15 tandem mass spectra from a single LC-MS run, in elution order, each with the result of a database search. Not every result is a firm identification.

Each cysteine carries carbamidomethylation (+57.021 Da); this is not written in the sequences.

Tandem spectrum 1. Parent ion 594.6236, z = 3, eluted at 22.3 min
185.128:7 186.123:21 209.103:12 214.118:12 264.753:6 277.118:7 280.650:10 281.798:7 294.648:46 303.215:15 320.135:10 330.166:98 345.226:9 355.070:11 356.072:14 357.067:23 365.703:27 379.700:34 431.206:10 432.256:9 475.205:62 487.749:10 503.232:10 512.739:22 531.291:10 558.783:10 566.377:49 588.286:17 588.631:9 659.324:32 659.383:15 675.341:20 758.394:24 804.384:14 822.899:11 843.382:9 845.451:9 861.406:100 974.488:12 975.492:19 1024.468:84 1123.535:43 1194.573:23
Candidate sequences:
  HAEHIAVYGEENEKR (99%)
Molecular formula: C76H116N24O26
Matched intensity: 69%
Species: Chaetomium thermophilum
Order not shown by the fragments: E3-H4, E11-N12, K14-R15
Ions assigned:
y2: 303.215
y3: 432.256
y5: 675.341
y6: 804.384
y7: 861.406
y7 2+: 431.206
y8: 1024.468
y8 2+: 512.739
y9: 1123.535
y10: 1194.573
y14 2+: 822.899
b2: 209.103
b4: 475.205
b5: 588.286
b5 2+: 294.648
b6: 659.324
b6 2+: 330.166
b7: 758.394
b7 2+: 379.700
b3-H2O: 320.135
int IA: 185.128

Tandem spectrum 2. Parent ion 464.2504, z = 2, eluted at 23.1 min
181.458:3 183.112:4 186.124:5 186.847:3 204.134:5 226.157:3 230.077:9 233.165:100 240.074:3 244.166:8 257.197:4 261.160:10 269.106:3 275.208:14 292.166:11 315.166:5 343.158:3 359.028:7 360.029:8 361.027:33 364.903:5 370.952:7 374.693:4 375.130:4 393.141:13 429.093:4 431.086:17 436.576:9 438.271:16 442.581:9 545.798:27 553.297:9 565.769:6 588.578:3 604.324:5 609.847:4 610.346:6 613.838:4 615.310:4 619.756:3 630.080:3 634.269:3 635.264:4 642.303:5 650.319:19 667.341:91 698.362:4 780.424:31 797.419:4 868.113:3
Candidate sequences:
  FINDYKK (99%)
Molecular formula: C44H66N10O12
Matched intensity: 59%
Species: Chaetomium thermophilum
Order not shown by the fragments: none
Ions assigned:
y2: 275.208
y3: 438.271
y4: 553.297
y5: 667.341
y6: 780.424
b2: 261.160
y2-H2O: 257.197
y5-NH3: 650.319
a2: 233.165
int ND: 230.077
int YK: 292.166
int IND: 343.158
int NDY: 393.141

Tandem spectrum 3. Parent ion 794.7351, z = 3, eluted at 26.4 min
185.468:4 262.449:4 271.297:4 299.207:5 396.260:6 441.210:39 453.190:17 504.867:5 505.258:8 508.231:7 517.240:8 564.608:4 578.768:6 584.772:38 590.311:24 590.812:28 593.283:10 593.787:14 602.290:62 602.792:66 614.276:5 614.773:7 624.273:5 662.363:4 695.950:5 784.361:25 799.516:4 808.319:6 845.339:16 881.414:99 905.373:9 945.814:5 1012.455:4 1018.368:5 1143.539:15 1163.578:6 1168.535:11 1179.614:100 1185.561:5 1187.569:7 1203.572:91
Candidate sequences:
  RSIDRVRPSFEASNDFTSAAR (60%)
Ions assigned:
y8: 881.414
y8 2+: 441.210
y11: 1168.535
y11 2+: 584.772

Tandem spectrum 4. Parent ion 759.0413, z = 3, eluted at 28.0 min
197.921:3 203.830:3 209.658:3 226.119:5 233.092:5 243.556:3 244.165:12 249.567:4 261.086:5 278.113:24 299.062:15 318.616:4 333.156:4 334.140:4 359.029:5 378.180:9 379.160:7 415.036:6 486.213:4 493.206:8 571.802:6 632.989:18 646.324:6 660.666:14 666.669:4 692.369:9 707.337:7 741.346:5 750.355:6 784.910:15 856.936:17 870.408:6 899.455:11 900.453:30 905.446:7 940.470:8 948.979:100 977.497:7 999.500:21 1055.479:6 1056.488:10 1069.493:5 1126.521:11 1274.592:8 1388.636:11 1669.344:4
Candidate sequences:
  YNTPSGSGQQISRPPSGLSGER (90%)
Molecular formula: C94H151N31O35
Matched intensity: 58%
Species: Chaetomium thermophilum
Order not shown by the fragments: Y1-N2, G6-S7, G8-Q9, Q10-I11, S12-R13, P14-R22
Ions assigned:
y9: 899.455
y11 2+: 571.802
y13 2+: 692.369
y15 2+: 784.910
y17 2+: 856.936
y18 2+: 900.453
y19 2+: 948.979
y19 3+: 632.989
y20 2+: 999.500
y20 3+: 666.669
b2: 278.113
b3: 379.160
y19-NH3 2+: 940.470
b2-NH3: 261.086
b18-H2O 2+: 905.446

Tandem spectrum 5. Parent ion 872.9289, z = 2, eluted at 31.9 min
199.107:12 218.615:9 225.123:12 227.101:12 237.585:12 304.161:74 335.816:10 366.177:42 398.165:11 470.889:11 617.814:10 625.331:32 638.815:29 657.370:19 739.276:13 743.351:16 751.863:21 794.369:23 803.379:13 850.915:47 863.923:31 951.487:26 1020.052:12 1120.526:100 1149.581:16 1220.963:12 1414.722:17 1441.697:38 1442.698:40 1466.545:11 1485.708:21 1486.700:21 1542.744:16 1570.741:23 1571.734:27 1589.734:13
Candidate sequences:
  [Acetyl]-SLPERPGATPTYEER (99%)
Molecular formula: C75H117N21O27
Matched intensity: 69%
Species: Chaetomium thermophilum
Order not shown by the fragments: S1-L2, P3-E4, P6-T9, P10-T11, Y12-E13
Ions assigned:
y2: 304.161
y6: 794.369
y10: 1120.526
y11 2+: 638.815
y13 2+: 751.863
b5: 625.331
b9: 951.487
b11: 1149.581
b13: 1441.697
b14: 1570.741
y13-NH3: 1485.708
y13-NH3 2+: 743.351
b2-H2O: 225.123
a14: 1542.744
prec-H2O 2+: 863.923
int TP: 199.107
int PE: 227.101
b13 isotope: 1442.698
y13-NH3 isotope: 1486.700
b14 isotope: 1571.734

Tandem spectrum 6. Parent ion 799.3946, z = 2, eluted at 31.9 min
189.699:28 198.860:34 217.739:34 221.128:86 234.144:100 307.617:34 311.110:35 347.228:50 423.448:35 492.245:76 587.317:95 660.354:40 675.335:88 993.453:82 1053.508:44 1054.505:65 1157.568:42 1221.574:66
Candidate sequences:
  TFKDLGM[Oxidation]EPTDISK (99%)
Molecular formula: C69H112N16O25S
Matched intensity: 70%
Species: Chaetomium thermophilum
Order not shown by the fragments: T1-F2, G6-E8, P9-D11, S13-K14
Ions assigned:
y2: 234.144
y3: 347.228
y6: 660.354
y9: 993.453
y11: 1221.574
y12 2+: 675.335
b4: 492.245
y11-CH4SO: 1157.568
b5-H2O: 587.317
a2: 221.128

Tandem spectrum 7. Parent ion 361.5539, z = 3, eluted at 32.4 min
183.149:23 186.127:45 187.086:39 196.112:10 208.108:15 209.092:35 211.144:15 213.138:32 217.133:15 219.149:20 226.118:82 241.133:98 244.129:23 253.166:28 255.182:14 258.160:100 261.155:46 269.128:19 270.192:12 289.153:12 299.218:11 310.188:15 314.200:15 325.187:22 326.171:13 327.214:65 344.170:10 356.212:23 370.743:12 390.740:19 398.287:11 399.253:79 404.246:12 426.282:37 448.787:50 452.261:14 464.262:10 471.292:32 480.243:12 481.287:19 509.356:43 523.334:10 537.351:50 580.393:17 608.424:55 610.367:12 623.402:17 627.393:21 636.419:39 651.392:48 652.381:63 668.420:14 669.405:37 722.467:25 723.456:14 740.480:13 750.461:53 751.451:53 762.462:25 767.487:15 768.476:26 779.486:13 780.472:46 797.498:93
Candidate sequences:
  WVGLRPLNK (99%)
Molecular formula: C51H83N15O11
Matched intensity: 37%
Species: Chaetomium thermophilum
Order not shown by the fragments: P6-L7, N8-K9
Ions assigned:
y2: 261.155
y4: 471.292
y5: 627.393
y5 2+: 314.200
y6: 740.480
y6 2+: 370.743
y7: 797.498
y7 2+: 399.253
y8 2+: 448.787
y2-NH3: 244.129
y5-NH3: 610.367
y6-NH3: 723.456
y7-NH3: 780.472
y7-NH3 2+: 390.740
a2: 258.160
int PLN: 325.187
int GLR: 327.214
int VGLR: 426.282
int RPLN: 481.287

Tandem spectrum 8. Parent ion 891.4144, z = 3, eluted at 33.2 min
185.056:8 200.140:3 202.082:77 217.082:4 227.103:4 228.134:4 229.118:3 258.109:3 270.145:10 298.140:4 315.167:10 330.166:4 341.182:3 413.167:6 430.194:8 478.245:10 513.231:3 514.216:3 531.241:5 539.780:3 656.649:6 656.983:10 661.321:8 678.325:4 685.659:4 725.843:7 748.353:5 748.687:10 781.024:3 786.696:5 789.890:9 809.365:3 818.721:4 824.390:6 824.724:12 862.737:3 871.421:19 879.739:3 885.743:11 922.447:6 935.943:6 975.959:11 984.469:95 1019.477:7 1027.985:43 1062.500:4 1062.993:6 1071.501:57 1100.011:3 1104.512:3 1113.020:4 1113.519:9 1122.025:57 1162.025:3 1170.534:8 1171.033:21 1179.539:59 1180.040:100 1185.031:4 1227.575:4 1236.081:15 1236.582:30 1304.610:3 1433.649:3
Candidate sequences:
  SNLDTSSPEYKENERLMAETMAR (99%)
Molecular formula: C109H178N32O42S2
Matched intensity: 91%
Species: Chaetomium thermophilum
Order not shown by the fragments: S1-N2, N13-E14, A18-E19, T20-R23
Ions assigned:
y4: 478.245
y6: 678.325
y7: 809.365
y8: 922.447
y9 2+: 539.780
y11 2+: 661.321
y12 2+: 725.843
y13 2+: 789.890
y14 2+: 871.421
y15 2+: 935.943
y16 2+: 984.469
y17 2+: 1027.985
y18 2+: 1071.501
y19 2+: 1122.025
y20 2+: 1179.539
y20 3+: 786.696
y21 2+: 1236.081
y21 3+: 824.390
b2: 202.082
b3: 315.167
b4: 430.194
b5: 531.241
y11-NH3: 1304.610
y12-NH3: 1433.649
y16-NH3 2+: 975.959
y17-NH3 2+: 1019.477
y18-H2O 2+: 1062.500
y18-NH3 2+: 1062.993
y19-H2O 2+: 1113.020
y19-NH3 2+: 1113.519
y20-H2O 2+: 1170.534
y20-NH3 2+: 1171.033
y21-NH3 2+: 1227.575
b2-NH3: 185.056
b3-NH3: 298.140
b4-NH3: 413.167
b5-H2O: 513.231
b5-NH3: 514.216
prec-NH3 3+: 885.743
int NL-CO: 200.140
int DT: 217.082
int PE: 227.103
int NL: 228.134
int LD: 229.118
int LDT: 330.166
y21 3+ isotope: 824.724
y20 2+ isotope: 1180.040
y21 2+ isotope: 1236.582

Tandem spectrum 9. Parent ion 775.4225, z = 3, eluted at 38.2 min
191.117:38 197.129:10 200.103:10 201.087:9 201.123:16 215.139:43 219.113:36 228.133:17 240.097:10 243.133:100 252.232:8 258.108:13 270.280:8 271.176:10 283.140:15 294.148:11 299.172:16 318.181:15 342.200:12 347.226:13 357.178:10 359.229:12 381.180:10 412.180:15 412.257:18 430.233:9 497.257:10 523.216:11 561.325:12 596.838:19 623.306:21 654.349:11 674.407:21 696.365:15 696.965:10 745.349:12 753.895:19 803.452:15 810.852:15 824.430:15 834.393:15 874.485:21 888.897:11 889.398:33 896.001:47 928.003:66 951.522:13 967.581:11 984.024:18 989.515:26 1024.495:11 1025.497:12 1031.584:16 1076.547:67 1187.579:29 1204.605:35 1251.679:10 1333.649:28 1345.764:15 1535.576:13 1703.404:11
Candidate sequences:
  IEVQPGQEVGKGAPLVVIESM[Oxidation]K (90%)
Molecular formula: C102H174N26O33S
Matched intensity: 31%
Species: Chaetomium thermophilum
Order not shown by the fragments: I1-E2, P5-A13, P14-V17, I18-E19, M21-K22
Ions assigned:
y2: 294.148
y3: 381.180
y5: 623.306
y9: 1031.584
y18 2+: 928.003
b2: 243.133
b3: 342.200
y9-CH4SO: 967.581
y18-CH4SO 2+: 896.001
a2: 215.139
int QPG: 283.140
int EVQ: 357.178
int PGQE: 412.180

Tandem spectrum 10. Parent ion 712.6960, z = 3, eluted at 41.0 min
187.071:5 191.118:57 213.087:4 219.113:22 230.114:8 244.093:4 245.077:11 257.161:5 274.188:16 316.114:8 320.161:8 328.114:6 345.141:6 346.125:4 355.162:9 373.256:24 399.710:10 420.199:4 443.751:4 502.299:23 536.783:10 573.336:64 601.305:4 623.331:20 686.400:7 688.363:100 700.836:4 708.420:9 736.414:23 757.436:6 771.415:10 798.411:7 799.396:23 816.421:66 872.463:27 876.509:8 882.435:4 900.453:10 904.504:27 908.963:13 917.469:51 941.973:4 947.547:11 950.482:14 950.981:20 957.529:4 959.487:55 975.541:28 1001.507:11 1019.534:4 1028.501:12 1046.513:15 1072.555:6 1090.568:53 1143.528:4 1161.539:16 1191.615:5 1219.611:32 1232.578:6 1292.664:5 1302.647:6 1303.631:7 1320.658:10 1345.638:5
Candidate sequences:
  AFTFRLPAADETQDAEVVR (99%)
Molecular formula: C94H146N26O31
Matched intensity: 90%
Species: Chaetomium thermophilum
Order not shown by the fragments: A1-F2, F4-R5, P7-A8, V18-R19
Ions assigned:
y2: 274.188
y3: 373.256
y4: 502.299
y5: 573.336
y6: 688.363
y7: 816.421
y8: 917.469
y9: 1046.513
y10: 1161.539
y11: 1232.578
y13 2+: 700.836
y16 2+: 908.963
y17 2+: 959.487
b2: 219.113
b3: 320.161
b5: 623.331
b6: 736.414
b8: 904.504
b9: 975.541
b10: 1090.568
b11: 1219.611
b12: 1320.658
y2-NH3: 257.161
y7-H2O: 798.411
y7-NH3: 799.396
y7-H2O 2+: 399.710
y9-H2O: 1028.501
y10-H2O: 1143.528
y17-H2O 2+: 950.482
y17-NH3 2+: 950.981
b8-H2O 2+: 443.751
b9-H2O: 957.529
b10-H2O: 1072.555
b10-H2O 2+: 536.783
b11-H2O 2+: 601.305
b12-H2O: 1302.647
a2: 191.118
a6: 708.420
a8: 876.509
a9: 947.547
a11: 1191.615
a12: 1292.664
int AD: 187.071
int TQ: 230.114
int QD: 244.093
int DE: 245.077
int ADE: 316.114
int DET-H2O: 328.114
int TQD: 345.141
int DET: 346.125
int PAAD: 355.162

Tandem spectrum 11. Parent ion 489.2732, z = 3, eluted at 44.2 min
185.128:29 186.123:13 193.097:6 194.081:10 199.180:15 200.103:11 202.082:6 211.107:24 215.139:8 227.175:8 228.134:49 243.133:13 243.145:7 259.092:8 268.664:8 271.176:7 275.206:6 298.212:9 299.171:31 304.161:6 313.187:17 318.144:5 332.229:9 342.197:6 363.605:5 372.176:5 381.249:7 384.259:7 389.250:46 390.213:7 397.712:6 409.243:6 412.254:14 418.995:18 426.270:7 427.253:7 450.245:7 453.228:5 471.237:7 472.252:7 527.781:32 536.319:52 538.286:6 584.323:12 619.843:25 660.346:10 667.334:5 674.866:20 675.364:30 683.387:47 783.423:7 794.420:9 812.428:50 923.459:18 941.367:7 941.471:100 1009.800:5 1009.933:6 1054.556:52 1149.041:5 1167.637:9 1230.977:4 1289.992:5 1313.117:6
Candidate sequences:
  VQALIEEFFGGKK (99%)
Molecular formula: C69H108N16O19
Matched intensity: 86%
Species: Chaetomium thermophilum
Order not shown by the fragments: V1-Q2
Ions assigned:
y2: 275.206
y3: 332.229
y4: 389.250
y5: 536.319
y5 2+: 268.664
y6: 683.387
y6 2+: 342.197
y7: 812.428
y8: 941.471
y8 2+: 471.237
y9: 1054.556
y9 2+: 527.781
y10: 1167.637
y10 2+: 584.323
y11 2+: 619.843
b2: 228.134
b3: 299.171
b4: 412.254
b7: 783.423
b12 2+: 660.346
y7-H2O: 794.420
y7-H2O 2+: 397.712
y8-H2O: 923.459
y12-H2O 2+: 674.866
y12-NH3 2+: 675.364
b2-NH3: 211.107
a3: 271.176
a4: 384.259
int AL: 185.128
int GK: 186.123
int LI-CO: 199.180
int QA: 200.103
int IE-CO: 215.139
int LI: 227.175
int IE: 243.133
int GGK: 243.145
int EE: 259.092
int ALI: 298.212
int QAL: 313.187
int IEE: 372.176
int FGGK: 390.213
int QALI: 426.270
int ALIE: 427.253

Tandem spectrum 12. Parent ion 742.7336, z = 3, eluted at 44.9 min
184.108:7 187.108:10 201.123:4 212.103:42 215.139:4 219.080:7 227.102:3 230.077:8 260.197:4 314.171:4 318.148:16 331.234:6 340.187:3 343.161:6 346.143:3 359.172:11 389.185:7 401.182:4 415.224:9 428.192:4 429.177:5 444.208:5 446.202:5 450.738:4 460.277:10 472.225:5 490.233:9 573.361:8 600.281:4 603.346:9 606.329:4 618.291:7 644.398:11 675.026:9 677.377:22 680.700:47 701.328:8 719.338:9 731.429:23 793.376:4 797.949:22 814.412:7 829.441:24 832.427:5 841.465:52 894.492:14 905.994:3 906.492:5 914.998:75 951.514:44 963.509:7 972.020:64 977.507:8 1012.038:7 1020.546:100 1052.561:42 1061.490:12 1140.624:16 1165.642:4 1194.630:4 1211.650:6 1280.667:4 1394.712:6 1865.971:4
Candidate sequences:
  SVPNFSLQGRPTLPELLSDR (90%)
Molecular formula: C98H160N28O31
Matched intensity: 61%
Species: Chaetomium thermophilum
Order not shown by the fragments: S1-V2, L7-Q8, G9-R10, P11-L13, P14-E15, L16-R20
Ions assigned:
y5: 603.346
y7: 829.441
y7 2+: 415.224
y10: 1140.624
y12 2+: 677.377
y14 2+: 797.949
y15 2+: 841.465
y16 2+: 914.998
y17 2+: 972.020
y18 2+: 1020.546
y18 3+: 680.700
b2: 187.108
y16-H2O 2+: 905.994
y16-NH3 2+: 906.492
y17-NH3 2+: 963.509
y18-NH3 2+: 1012.038
int PN-CO: 184.108
int SL: 201.123
int PN: 212.103
int TL: 215.139
int PE: 227.102
int LPE: 340.187
int PNF: 359.172
int PNFS: 446.202

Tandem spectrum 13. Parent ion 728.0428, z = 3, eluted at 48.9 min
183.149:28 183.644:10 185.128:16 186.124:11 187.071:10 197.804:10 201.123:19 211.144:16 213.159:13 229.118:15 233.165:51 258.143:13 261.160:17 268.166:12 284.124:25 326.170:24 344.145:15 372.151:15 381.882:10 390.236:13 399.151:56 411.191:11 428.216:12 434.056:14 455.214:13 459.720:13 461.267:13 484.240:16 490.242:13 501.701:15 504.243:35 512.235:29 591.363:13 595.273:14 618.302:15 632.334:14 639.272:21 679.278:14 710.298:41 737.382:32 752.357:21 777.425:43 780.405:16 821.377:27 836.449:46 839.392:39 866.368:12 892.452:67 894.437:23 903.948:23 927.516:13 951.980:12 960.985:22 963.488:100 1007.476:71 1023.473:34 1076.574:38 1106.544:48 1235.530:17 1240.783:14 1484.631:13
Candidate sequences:
  DTGHLDISPAVLADGEFGLVR (90%)
Molecular formula: C96H152N26O32
Matched intensity: 39%
Species: Chaetomium thermophilum
Order not shown by the fragments: D1-D6, P9-A10, G15-E16, F17-R21
Ions assigned:
y5: 591.363
y7: 777.425
y8: 892.452
y9: 963.488
y10: 1076.574
b6: 639.272
b7: 752.357
b8: 839.392
b10: 1007.476
b10 2+: 504.243
b11: 1106.544
b8-H2O: 821.377
b8-H2O 2+: 411.191
b9-H2O 2+: 459.720
int PAV: 268.166
Probable second peptide in the scan: VYGMNNVQAEELVEFASGVK [z=3] - y4 390.236, y7 737.382, y8 836.449, b11 1235.530

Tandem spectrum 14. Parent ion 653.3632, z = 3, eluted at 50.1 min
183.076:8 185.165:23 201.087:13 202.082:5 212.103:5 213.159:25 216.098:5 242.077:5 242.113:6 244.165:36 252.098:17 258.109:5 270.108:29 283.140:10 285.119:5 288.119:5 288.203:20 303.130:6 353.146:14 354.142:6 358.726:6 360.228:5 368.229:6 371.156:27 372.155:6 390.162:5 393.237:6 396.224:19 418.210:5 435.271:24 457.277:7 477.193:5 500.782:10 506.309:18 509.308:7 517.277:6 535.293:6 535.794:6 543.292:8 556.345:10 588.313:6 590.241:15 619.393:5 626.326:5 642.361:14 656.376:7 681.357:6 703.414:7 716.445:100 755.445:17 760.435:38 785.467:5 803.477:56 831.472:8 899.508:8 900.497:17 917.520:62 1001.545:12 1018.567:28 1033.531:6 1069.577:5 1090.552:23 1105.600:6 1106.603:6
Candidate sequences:
  VIFPGGALIGDSAGFVNVPK (99%)
Molecular formula: C92H144N22O25
Matched intensity: 32%
Species: Chaetomium thermophilum
Order not shown by the fragments: V1-I2, G5-A7, D11-S12, V16-V18, P19-K20
Ions assigned:
y2: 244.165
y5: 556.345
y6: 703.414
y7: 760.435
y8: 831.472
y10: 1033.531
y11: 1090.552
b2: 213.159
b3: 360.228
b4: 457.277
b7: 642.361
b8: 755.445
y9-H2O: 900.497
a2: 185.165
int PGG: 212.103
int SAG: 216.098
int PGGA: 283.140
int PGGAL: 396.224
int GFVN: 418.210
int PGGALI: 509.308

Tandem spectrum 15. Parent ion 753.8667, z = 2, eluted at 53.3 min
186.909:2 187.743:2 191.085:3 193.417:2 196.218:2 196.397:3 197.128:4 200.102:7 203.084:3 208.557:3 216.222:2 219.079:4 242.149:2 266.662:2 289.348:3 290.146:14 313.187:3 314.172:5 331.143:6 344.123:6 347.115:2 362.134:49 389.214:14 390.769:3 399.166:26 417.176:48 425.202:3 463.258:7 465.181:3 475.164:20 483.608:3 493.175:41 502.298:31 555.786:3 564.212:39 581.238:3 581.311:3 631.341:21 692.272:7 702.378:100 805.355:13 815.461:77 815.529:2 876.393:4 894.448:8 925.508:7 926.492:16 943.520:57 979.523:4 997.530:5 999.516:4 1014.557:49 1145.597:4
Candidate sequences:
  [Gln->pyro-Glu]-QYSMAQIAELVDR (99%)
Molecular formula: C65H103N17O22S
Matched intensity: 82%
Species: Chaetomium thermophilum
Order not shown by the fragments: Q1-S3, D12-R13
Ions assigned:
y2: 290.146
y3: 389.214
y4: 502.298
y5: 631.341
y6: 702.378
y7: 815.461
y8: 943.520
y9: 1014.557
y10: 1145.597
b3: 362.134
b4: 493.175
b5: 564.212
b6: 692.272
b7: 805.355
b8: 876.393
y8-H2O: 925.508
y8-NH3: 926.492
y8-H2O 2+: 463.258
y9-NH3: 997.530
b3-H2O: 344.123
b4-H2O: 475.164
a4: 465.181
int SM-CO: 191.085
int AQ: 200.102
int MA: 203.084
int SM: 219.079
int QI: 242.149
int AQI: 313.187
int IAE: 314.172
int MAQ: 331.143

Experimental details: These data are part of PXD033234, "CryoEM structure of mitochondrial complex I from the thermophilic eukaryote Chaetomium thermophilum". Sample origin: Thermochaetoides thermophila. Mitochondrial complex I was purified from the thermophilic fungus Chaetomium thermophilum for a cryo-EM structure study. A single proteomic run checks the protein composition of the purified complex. The sample: material: purified mitochondrial complex I. The proteins underwent trypsin digestion. Spectra were acquired by HCD fragmentation; the instrument was Orbitrap Fusion Lumos.